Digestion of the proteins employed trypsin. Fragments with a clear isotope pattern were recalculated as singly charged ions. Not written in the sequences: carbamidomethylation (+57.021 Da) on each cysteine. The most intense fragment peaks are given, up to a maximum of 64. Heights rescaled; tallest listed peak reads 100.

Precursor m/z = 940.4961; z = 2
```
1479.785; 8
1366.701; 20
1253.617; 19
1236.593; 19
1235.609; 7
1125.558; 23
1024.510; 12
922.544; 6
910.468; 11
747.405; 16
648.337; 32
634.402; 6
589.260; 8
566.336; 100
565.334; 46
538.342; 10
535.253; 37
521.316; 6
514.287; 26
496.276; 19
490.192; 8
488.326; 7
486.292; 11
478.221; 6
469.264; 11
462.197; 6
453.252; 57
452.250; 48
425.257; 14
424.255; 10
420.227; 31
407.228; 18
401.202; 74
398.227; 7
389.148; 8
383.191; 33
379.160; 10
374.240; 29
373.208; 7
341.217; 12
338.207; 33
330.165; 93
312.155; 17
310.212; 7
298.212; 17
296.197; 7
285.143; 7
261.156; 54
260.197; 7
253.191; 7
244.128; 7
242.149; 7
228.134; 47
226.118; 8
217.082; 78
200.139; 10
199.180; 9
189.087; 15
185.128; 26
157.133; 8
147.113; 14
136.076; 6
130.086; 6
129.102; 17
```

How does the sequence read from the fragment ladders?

The neutral mass is 1878.978 Da for the 2+ precursor at m/z 940.4961.

y series, read from the C-terminus, starting from water plus a proton (19.018):
y1 147.113: +128.095 = K
y2 260.197: +113.084 = L/I
y3 420.227: +160.030 = C(+57.02)
y4 535.253: +115.026 = D
y5 648.337: +113.084 = L/I
y6 747.405: +99.068 = V
y7 910.468: +163.063 = Y
y8 1024.510: +114.042 = N
y9 1125.558: +101.048 = T
y10 1253.617: +128.059 = Q
y11 1366.701: +113.084 = L/I
y12 1479.785: +113.084 = L/I
From the last y ion to the whole peptide (MH+): 400.20 = a gap, not read here

From the N-terminus, the b series, with one proton (1.007) as its origin:
b2 217.082: +216.075 = a mass that would fit D + T, or E + S
b3 330.165: +113.083 = L/I
b4 401.202: +71.037 = A
b5 514.287: +113.085 = L/I

What the steps support is <gap 216.075>LALLQTNYVLDCLK; they leave the rest open. Leu and Ile weigh the same, so both are written L.

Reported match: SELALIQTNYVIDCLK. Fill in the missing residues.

Gap 216.075 -> SE (216.075)
Total: 1878.976 Da calculated, 1878.978 Da from the precursor.

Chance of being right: 0.99
Identified fragments: 129.10 y1-H2O+, 130.09 y1-NH3+, 136.08 imm(Y), 147.11 y1+, 157.13 LA-CO internal, 185.13 LA internal, 189.09 a2+, 217.08 b2+, 242.15 IQ internal, 260.20 y2+, 298.21 LAL internal, 312.16 b3-H2O+, 330.17 b3+, 373.21 a4+, 379.16 TNY internal, 383.19 b4-H2O+, 389.15 IDC internal, 401.20 b4+, 420.23 y3+, 486.29 a5+, 496.28 b5-H2O+, 514.29 b5+, 535.25 y4+, 648.34 y5+, 747.41 y6+, 910.47 y7+, 1024.51 y8+, 1125.56 y9+, 1235.61 y10-H2O+, 1236.59 y10-NH3+, 1253.62 y10+, 1366.70 y11+, 1479.79 y12+